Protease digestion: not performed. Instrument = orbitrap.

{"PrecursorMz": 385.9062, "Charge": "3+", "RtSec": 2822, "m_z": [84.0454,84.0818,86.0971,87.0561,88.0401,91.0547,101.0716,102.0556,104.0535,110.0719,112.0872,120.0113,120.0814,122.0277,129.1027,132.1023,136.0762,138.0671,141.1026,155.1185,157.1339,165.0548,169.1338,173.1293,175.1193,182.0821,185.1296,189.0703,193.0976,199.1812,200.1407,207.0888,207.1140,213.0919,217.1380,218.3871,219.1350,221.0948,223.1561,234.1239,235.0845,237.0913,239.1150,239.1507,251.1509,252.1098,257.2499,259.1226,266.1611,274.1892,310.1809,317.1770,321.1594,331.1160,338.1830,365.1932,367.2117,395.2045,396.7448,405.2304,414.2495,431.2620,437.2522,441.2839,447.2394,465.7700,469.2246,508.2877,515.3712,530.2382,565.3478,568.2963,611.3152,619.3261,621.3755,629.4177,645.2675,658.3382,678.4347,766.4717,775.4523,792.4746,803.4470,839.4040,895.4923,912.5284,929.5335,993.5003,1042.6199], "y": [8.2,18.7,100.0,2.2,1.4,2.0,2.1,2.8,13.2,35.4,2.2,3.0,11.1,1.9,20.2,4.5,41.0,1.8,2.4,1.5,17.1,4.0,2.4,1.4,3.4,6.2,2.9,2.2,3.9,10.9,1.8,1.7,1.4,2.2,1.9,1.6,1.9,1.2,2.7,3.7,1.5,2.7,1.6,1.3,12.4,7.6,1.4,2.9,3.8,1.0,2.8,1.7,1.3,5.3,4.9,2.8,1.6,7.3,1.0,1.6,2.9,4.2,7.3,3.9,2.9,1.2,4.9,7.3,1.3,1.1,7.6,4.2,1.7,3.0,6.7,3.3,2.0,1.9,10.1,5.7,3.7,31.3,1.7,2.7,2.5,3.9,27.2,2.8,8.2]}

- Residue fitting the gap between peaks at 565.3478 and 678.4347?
  They sit 113.0869 apart, and that matches leucine or isoleucine (L/I) (residue mass 113.0841).

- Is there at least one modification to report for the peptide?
  The answer is no.

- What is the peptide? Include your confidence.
  1. LLHNIKVRY: 0.99

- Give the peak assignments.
  182.0821 (y1); 338.1830 (y2); 437.2522 (y3); 565.3478 (y4); 678.4347 (y5); 792.4746 (y6); 396.7448 (y6++); 929.5335 (y7); 1042.6199 (y8); 321.1594 (y2-NH3); 775.4523 (y6-NH3); 199.1812 (a2); 223.1561 (int(LH-CO)); 251.1509 (int(LH)); 252.1098 (int(HN)); 365.1932 (int(LHN)); 84.0818 (K-NH3 immonium); 86.0971 (L/I immonium); 87.0561 (N immonium); 110.0719 (H immonium); 112.0872 (R-NH3 immonium); 136.0762 (Y immonium)